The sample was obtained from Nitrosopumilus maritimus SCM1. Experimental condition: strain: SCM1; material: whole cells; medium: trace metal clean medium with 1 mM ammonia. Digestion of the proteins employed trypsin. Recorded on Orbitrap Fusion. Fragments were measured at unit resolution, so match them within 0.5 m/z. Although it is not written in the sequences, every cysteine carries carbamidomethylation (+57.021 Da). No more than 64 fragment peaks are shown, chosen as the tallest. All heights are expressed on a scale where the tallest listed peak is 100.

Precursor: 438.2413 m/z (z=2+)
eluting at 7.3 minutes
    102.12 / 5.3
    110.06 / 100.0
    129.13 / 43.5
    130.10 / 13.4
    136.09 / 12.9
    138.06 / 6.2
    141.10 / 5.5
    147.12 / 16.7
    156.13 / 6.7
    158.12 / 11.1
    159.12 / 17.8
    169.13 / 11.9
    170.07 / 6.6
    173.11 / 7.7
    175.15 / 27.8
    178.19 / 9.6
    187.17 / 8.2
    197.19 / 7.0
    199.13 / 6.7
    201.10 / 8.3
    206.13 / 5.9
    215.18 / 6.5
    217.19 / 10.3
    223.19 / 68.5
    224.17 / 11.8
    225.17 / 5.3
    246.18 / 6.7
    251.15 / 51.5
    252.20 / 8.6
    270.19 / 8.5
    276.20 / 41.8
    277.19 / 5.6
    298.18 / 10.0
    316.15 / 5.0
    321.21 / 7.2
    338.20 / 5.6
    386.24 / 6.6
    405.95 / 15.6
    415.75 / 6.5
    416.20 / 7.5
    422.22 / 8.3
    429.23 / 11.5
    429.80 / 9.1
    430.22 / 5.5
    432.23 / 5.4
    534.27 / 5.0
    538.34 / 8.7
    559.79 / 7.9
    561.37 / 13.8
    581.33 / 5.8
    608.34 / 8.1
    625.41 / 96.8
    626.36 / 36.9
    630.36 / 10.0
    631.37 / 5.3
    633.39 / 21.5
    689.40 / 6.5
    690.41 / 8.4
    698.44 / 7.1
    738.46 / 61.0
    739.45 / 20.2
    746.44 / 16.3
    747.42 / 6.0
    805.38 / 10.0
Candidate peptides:
1) HLSVTYR | very strong
Elemental formula: C39H62N12O11; Theoretical neutral mass: 874.4661 Da; Precursor mass error: +2.2 ppm; Share of listed intensity explained: 41%; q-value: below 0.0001; Species: Nitrosopumilus maritimus; Neutral mass: 874.468 Da
Peak labels: [(136.09, "immonium Y"), (158.12, "y1-NH3"), (175.15, "y1"), (223.19, "a2"), (251.15, "b2"), (422.22, "y3-NH3"), (429.23, "precursor-H2O++"), (538.34, "y4 or b5"), (608.34, "y5-NH3"), (625.41, "y5"), (626.36, "y5 isotope"), (738.46, "y6"), (739.45, "y6 isotope")]